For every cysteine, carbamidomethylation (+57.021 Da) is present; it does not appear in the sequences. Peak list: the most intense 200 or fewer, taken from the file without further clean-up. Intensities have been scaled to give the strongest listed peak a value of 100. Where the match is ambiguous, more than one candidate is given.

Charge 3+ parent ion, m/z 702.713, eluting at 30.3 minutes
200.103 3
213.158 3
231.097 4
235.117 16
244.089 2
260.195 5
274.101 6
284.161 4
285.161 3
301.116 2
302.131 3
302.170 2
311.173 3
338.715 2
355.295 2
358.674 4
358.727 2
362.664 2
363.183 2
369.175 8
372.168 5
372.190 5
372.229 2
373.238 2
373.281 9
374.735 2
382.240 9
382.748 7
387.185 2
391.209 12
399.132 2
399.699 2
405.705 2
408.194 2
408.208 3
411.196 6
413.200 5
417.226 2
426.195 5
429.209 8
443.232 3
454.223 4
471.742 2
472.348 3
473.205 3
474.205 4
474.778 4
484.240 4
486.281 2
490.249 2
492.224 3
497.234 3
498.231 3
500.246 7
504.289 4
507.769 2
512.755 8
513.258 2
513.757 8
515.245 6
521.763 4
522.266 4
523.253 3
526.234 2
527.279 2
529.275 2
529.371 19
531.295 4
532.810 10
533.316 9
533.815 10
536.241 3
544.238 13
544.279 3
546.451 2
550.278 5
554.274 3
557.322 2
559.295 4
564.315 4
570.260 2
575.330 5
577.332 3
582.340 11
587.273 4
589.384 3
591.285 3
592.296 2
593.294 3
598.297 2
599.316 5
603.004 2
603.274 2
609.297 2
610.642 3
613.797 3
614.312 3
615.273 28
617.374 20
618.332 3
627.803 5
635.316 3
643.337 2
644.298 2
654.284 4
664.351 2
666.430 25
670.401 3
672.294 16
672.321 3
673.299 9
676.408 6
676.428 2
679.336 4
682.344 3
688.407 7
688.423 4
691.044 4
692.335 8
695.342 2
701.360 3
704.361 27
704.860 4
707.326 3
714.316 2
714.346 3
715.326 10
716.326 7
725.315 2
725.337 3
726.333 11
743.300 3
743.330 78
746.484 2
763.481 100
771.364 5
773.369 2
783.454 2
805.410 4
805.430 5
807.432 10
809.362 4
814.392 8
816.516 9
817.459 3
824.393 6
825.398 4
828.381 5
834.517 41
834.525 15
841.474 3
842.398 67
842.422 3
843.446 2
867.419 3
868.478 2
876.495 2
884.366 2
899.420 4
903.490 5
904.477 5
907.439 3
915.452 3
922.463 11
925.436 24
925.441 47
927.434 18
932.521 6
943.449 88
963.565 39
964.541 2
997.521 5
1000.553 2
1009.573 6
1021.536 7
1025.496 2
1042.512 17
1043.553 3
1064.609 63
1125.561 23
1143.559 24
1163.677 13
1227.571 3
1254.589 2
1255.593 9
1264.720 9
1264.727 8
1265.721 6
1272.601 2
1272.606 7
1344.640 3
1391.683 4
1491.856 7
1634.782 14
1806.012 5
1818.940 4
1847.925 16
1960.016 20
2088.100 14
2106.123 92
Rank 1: AGDGKDAGAVTVTEAPHGVLLK - confident, 99%
Modified residues: none
Theoretical neutral mass: 2105.1117 Da
Bond coverage: 19 of 21
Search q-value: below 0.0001
From protein: Superoxide dismutase [Cu-Zn] (sodC, P20379)
Location: 33-54
Protein's organism: Caulobacter vibrioides
Observed mass: 2105.117 Da
Order not shown by the fragments: A1-D3
Annotated peaks:
mz,ion
200.103,AGA internal
213.158,VL internal
231.097,TE internal
235.117,PH internal
244.089,b3
260.195,y2
284.161,TVT-H2O internal
301.116,b4
302.170,TVT internal
372.168,b9++
372.190,GKDA internal
373.281,y3
382.240,y7++
391.209,PHGV internal
411.196,b5-H2O
429.209,b5
472.348,y4
504.289,PHGVL internal
512.755,b12-H2O++
513.258,b12-H2O++ isotope
521.763,b12++
522.266,b12++ isotope
529.371,y5
532.810,y10++
533.316,y10++ isotope
533.815,y10++ 2nd isotope
544.238,b6
582.340,y11++
615.273,b7
617.374,PHGVLL internal
627.803,b14-H2O++
644.298,a8
654.284,b8-H2O
666.430,y6
672.294,b8
672.321,b15++
673.299,b8 isotope
725.315,b9-H2O
743.330,b9
763.481,y7
824.393,b10-H2O
825.398,b10-H2O isotope
834.517,y8
842.398,b10
867.419,b19++
915.452,b20-NH3++
925.436,b11-H2O
943.449,b11
963.565,y9
1025.496,b12-NH3
1042.512,b12
1064.609,y10
1125.561,b13-H2O
1143.559,b13
1163.677,y11
1254.589,b14-H2O
1255.593,b14-NH3
1264.727,y12
1265.721,y12 isotope
1272.606,b14
1491.856,y15
1634.782,b18
1806.012,y18
1960.016,b21
2106.123,prec

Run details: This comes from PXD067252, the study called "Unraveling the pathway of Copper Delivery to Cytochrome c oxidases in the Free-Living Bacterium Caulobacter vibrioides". The sample derives from Caulobacter vibrioides NA1000. Sample conditions: strain: NA1000; material: whole cells. Enzyme: trypsin. Run on timsTOF Pro.